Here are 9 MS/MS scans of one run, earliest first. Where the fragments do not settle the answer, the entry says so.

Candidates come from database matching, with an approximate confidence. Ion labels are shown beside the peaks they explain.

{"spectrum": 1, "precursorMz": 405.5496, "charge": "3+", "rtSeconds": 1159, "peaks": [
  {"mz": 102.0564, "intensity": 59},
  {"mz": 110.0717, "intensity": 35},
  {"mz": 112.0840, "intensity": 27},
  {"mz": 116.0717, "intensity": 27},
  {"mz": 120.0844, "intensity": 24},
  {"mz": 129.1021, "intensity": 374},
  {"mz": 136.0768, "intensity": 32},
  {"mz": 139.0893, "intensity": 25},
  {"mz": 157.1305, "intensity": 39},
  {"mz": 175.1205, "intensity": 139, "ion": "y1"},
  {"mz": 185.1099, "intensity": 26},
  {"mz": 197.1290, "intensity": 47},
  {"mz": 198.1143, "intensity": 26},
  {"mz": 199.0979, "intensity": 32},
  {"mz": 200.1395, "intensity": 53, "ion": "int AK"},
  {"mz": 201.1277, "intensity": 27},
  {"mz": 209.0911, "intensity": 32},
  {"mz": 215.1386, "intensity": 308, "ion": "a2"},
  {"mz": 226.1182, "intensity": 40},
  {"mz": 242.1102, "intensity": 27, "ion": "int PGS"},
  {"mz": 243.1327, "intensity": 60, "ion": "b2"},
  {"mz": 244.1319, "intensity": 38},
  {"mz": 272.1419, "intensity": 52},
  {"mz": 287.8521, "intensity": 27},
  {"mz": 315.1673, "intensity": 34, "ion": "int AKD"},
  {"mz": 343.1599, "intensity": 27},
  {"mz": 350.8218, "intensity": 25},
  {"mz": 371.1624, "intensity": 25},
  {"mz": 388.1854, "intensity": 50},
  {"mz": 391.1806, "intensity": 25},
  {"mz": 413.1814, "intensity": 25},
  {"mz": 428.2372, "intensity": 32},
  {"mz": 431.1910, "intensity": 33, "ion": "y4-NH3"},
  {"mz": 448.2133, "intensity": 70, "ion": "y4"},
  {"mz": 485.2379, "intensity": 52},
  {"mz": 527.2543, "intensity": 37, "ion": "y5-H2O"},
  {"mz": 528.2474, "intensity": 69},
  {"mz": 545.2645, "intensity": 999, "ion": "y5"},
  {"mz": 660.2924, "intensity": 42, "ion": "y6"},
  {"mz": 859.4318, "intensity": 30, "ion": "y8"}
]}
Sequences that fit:
1. LEIAKDPGSER | 99%
Matched intensity: 58% | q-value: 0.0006 | Protein: Acetyl-CoA carboxylase beta subunit (Cgl2870, Q8NLR8) | Species: Corynebacterium glutamicum | Residues the ladder does not order: L1-E2, A4-K5, G8-E10

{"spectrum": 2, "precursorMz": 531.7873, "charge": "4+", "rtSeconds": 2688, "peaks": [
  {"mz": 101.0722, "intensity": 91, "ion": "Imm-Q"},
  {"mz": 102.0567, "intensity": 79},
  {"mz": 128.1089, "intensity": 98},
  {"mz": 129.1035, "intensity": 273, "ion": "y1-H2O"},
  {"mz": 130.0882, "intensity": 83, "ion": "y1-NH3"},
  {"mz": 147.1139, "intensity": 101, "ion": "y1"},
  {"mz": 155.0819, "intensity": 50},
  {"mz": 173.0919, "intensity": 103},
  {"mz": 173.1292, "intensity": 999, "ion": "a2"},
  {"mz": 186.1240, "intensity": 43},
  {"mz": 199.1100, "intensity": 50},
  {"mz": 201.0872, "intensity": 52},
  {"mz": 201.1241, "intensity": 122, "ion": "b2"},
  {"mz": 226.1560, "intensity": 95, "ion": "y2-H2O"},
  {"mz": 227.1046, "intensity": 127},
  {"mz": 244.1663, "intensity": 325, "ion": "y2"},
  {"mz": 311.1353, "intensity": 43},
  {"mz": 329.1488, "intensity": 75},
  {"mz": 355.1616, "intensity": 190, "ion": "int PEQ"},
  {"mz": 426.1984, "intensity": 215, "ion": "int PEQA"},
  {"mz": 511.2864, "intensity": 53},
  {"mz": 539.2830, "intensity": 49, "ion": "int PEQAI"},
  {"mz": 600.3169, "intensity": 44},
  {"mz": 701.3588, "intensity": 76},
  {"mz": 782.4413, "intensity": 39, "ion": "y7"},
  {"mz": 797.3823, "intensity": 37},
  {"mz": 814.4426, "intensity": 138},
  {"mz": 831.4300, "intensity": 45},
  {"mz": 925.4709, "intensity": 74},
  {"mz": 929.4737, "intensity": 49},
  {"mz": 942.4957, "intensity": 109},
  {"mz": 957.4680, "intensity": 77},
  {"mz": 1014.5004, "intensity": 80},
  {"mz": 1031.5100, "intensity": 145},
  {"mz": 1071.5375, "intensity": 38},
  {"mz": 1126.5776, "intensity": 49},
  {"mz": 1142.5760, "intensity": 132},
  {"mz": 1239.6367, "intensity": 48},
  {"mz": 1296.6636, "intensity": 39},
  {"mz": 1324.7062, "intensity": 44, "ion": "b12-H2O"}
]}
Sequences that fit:
1. SIAEQITREEGKPEQAIPK | 60%
2. another sequence or form | 40%

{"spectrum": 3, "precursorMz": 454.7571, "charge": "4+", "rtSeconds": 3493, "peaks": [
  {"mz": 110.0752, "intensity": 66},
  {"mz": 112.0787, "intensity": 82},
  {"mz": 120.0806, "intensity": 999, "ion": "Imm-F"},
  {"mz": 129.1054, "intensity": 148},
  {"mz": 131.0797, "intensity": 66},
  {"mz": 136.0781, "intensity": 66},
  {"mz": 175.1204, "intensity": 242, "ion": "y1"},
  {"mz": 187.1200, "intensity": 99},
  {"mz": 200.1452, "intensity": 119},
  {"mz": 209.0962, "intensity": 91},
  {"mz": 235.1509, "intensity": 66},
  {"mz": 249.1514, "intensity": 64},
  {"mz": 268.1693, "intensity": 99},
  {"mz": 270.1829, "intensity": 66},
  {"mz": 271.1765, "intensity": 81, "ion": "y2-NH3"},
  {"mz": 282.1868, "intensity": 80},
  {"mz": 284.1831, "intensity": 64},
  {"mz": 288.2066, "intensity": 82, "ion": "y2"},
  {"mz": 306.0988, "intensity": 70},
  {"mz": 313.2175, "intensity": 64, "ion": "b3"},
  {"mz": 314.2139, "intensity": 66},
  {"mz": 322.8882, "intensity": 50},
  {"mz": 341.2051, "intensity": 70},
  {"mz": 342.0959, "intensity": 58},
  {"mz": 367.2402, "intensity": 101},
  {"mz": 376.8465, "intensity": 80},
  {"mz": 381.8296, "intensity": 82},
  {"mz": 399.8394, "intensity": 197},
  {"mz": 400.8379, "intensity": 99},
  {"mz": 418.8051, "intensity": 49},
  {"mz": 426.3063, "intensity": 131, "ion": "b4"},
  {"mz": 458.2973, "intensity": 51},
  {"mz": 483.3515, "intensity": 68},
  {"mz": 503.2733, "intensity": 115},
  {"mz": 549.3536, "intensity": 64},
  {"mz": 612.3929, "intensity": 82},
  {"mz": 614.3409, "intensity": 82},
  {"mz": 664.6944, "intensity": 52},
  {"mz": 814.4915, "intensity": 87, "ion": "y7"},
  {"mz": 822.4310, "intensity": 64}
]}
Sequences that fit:
1. AKLIAFDQDAREGILR | 90%
Matched intensity: 39% | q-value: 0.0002 | Protein: Chaperonin GroEL 1 (groEL1, Q8NSS0) | Species: Corynebacterium glutamicum | Residues the ladder does not order: A1-L3, A5-D9, A10-I14

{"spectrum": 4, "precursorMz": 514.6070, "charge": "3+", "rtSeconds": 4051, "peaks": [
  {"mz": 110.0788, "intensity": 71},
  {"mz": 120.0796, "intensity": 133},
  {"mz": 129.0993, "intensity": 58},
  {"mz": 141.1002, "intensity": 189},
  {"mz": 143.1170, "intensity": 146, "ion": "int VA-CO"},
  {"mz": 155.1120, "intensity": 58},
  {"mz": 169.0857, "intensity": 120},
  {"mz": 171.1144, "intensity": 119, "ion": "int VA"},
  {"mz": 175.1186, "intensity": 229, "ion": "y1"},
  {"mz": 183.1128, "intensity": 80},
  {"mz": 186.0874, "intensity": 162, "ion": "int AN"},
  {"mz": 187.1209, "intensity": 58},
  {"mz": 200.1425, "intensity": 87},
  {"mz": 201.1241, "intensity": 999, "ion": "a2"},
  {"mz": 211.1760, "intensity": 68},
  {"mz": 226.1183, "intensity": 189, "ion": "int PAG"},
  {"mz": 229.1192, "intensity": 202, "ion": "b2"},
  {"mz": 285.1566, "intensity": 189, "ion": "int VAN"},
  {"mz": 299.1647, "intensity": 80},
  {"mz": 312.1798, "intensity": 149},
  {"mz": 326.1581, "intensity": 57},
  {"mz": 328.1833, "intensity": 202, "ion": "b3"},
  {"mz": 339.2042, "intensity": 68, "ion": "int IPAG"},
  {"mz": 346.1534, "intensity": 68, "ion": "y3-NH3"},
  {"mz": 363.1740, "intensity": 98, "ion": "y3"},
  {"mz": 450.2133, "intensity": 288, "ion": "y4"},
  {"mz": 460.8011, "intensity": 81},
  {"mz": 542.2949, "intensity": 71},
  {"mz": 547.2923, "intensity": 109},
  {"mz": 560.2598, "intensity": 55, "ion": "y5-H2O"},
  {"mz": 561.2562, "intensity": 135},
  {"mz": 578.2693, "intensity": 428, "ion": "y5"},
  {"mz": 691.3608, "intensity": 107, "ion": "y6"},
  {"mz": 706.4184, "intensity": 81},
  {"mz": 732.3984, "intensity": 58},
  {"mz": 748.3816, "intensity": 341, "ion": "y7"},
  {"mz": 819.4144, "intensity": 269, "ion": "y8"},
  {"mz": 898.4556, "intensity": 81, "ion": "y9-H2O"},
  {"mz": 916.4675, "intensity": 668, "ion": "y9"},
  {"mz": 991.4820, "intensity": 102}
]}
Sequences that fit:
1. DIVANIPAGIQSGMR | 99%
Matched intensity: 73% | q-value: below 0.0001 | Protein: Chaperone protein DnaJ 1 (dnaJ1, Q8NNB4) | Species: Corynebacterium glutamicum | Residues the ladder does not order: D1-I2, A4-I6, G13-M14

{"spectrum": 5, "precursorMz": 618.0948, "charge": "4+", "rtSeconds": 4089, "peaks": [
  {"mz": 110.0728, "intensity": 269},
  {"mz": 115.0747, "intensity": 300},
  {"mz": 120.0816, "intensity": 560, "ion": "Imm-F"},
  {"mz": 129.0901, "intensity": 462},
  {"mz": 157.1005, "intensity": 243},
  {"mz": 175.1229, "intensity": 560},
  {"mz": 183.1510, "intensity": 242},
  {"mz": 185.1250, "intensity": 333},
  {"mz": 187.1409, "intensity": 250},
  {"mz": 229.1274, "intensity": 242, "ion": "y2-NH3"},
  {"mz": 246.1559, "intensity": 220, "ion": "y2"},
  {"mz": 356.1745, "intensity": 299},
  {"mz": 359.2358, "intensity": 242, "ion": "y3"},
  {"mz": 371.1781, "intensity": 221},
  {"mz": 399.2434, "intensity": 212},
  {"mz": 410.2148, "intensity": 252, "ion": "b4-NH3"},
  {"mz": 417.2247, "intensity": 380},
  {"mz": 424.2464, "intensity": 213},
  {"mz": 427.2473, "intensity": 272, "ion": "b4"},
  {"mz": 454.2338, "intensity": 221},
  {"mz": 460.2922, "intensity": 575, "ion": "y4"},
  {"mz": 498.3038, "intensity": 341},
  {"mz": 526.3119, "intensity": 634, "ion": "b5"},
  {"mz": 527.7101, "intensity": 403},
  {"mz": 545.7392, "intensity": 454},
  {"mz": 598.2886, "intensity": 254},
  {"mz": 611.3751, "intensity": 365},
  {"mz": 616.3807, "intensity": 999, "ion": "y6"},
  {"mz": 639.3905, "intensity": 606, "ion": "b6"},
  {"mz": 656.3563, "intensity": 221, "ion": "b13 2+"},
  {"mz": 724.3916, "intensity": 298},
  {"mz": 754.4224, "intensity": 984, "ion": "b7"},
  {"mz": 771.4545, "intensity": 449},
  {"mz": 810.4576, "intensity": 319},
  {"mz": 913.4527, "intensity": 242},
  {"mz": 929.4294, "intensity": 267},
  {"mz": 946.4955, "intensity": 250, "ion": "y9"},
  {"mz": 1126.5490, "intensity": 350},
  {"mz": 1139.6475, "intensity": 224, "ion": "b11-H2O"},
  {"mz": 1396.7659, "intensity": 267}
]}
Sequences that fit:
1. GRNVVLDKAFGGPLVTNDGVTIAR | 90%
Matched intensity: 43% | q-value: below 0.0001 | Protein: Chaperonin GroEL 1 (groEL1, Q8NSS0) | Species: Corynebacterium glutamicum | Residues the ladder does not order: G1-V4, K8-P13, L14-V15, T16-D18, G19-V20, A23-R24

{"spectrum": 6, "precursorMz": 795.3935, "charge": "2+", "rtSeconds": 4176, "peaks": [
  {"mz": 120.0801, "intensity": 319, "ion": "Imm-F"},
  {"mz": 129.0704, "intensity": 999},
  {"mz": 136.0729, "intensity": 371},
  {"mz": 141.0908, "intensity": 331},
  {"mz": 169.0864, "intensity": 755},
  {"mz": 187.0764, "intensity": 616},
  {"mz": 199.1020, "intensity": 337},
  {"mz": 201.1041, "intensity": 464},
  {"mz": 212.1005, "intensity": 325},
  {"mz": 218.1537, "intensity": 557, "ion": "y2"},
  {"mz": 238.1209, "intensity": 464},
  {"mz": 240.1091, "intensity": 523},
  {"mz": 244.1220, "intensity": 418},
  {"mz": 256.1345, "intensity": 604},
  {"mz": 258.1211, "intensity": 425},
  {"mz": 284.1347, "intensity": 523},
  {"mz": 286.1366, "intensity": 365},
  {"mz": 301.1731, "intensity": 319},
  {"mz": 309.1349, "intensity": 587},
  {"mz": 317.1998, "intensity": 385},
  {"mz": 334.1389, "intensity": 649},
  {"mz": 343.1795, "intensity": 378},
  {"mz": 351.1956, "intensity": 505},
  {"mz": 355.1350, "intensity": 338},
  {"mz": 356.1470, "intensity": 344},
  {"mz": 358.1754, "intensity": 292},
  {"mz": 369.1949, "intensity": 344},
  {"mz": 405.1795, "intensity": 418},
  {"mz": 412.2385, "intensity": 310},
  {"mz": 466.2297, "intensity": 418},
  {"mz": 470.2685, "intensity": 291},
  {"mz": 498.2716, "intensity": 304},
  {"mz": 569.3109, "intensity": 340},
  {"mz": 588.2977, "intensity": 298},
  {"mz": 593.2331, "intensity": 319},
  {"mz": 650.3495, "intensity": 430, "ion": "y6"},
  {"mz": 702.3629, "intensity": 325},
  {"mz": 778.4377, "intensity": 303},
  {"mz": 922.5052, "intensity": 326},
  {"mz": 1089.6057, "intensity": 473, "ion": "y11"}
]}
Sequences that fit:
1. GAEGADPASIAFDAVAK | 60%
2. another sequence or form | 40%

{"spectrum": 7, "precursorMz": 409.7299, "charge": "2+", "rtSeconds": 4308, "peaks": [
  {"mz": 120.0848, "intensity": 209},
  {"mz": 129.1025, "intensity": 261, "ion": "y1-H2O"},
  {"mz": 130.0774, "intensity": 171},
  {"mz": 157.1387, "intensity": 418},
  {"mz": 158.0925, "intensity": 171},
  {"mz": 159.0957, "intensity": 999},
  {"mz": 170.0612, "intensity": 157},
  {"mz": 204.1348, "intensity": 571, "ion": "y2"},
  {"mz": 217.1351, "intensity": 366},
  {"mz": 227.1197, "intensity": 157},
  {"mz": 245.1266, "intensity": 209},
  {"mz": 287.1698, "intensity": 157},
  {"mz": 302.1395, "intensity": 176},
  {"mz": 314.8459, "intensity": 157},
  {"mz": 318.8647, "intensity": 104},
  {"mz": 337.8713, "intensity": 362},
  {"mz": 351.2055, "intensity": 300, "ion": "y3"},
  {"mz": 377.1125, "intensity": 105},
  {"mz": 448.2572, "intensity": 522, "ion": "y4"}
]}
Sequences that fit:
1. ALWPFGK | 95%
Matched intensity: 30% | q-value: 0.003 | Protein: DUF3710 domain-containing protein (Cgl1904, Q8NPB0) | Species: Corynebacterium glutamicum | Residues the ladder does not order: A1-W3, G6-K7

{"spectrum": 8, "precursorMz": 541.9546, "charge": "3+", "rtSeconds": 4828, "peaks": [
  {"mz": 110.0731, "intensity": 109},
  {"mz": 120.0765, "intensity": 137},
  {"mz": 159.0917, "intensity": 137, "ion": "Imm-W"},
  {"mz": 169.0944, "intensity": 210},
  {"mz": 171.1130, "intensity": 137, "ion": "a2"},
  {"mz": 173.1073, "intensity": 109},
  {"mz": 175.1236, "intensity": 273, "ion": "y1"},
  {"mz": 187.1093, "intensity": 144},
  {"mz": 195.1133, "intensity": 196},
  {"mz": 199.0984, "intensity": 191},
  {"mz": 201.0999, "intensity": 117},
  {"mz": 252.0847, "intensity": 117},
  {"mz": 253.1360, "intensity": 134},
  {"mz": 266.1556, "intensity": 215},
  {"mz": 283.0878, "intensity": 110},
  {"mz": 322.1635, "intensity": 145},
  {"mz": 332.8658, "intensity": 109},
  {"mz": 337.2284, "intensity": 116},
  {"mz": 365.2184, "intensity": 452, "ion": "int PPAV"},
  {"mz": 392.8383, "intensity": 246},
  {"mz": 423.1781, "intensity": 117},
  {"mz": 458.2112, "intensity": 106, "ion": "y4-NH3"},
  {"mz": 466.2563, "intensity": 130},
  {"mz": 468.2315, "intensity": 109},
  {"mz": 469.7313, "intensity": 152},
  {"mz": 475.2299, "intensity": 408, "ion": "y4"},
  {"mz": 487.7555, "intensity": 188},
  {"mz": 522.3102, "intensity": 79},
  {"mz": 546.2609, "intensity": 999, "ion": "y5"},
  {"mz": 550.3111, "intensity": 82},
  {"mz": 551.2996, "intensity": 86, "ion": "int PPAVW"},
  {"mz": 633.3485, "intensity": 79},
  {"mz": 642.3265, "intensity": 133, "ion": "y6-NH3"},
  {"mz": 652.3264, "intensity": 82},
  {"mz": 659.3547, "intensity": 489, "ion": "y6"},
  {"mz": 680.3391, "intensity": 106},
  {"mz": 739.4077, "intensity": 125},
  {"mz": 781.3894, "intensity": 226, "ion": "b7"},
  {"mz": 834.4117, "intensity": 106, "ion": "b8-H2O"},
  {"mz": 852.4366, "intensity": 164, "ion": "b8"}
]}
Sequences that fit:
1. TPPAVWEALLAGNER | 90%
Matched intensity: 50% | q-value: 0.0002 | Protein: Carbonic anhydrase (Cgl2670, Q8NMA8) | Species: Corynebacterium glutamicum | Residues the ladder does not order: T1-E7, G12-E14

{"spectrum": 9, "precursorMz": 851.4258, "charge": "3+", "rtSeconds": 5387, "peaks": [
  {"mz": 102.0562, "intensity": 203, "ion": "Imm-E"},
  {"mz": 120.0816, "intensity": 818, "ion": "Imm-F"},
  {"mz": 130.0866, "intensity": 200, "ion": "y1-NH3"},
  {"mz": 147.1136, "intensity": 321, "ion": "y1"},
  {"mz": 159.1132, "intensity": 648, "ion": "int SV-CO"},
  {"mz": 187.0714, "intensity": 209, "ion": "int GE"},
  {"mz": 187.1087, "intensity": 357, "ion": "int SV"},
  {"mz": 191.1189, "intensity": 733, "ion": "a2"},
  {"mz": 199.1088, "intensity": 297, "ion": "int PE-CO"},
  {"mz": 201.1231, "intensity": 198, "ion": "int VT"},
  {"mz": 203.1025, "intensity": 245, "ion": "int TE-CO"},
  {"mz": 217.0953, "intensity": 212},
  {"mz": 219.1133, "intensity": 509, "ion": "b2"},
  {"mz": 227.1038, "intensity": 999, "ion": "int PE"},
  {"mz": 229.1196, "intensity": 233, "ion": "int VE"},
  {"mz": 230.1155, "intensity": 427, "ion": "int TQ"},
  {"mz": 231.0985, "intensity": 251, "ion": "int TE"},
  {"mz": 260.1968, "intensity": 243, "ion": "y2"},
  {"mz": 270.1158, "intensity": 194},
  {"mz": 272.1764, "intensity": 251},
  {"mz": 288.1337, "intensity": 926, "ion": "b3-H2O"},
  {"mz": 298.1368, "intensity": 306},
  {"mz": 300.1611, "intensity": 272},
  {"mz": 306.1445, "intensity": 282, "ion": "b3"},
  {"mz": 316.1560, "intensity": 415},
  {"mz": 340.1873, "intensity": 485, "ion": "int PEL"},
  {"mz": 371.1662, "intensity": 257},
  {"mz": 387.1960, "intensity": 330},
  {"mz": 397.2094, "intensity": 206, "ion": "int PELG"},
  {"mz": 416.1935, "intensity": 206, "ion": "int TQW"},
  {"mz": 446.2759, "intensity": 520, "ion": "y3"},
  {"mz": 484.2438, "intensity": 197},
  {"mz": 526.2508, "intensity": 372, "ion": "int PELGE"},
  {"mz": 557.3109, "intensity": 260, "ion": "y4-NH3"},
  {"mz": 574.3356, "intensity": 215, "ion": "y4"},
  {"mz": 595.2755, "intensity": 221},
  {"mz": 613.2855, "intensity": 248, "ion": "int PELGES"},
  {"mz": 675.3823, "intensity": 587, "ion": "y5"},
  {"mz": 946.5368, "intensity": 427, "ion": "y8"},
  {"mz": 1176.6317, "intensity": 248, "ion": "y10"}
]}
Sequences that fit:
1. AFSVEMPELGESVTEGTITQWLK | 90%
Matched intensity: 82% | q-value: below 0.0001 | Protein: Dihydrolipoyllysine-residue acetyltransferase component of pyruvate dehydrogenase complex (aceF, Q8NNJ2) | Species: Corynebacterium glutamicum | Residues the ladder does not order: A1-F2, V4-V13, T14-E15, G16-I18

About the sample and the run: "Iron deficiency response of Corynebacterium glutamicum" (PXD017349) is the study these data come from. Derived from Corynebacterium glutamicum ATCC 13032. The study examines how the soil bacterium Corynebacterium glutamicum adjusts its proteome to iron limitation during growth in glucose minimal medium. Wild-type cells were grown with regular (36 µM) or low (1 µM) iron in biological triplicates, with technical replicates, and harvested in late exponential phase. They were analysed by shotgun nanoLC-MS/MS and SWATH-MS quantification. Cells disrupted by bead beating; soluble proteins digested in solution with trypsin; ultrafiltered through a 10 kDa filter; nanoLC-MS/MS shotgun (DDA) and SWATH-MS on a TripleTOF 6600. Sample conditions: strain: ATCC 13032; genotype: wild type; material: cells; medium: glucose minimal medium; time: late exponential phase; treatment: regular iron; dose: 36 µM iron. Digestion of the proteins employed trypsin. MS/MS acquired on TripleTOF 6600.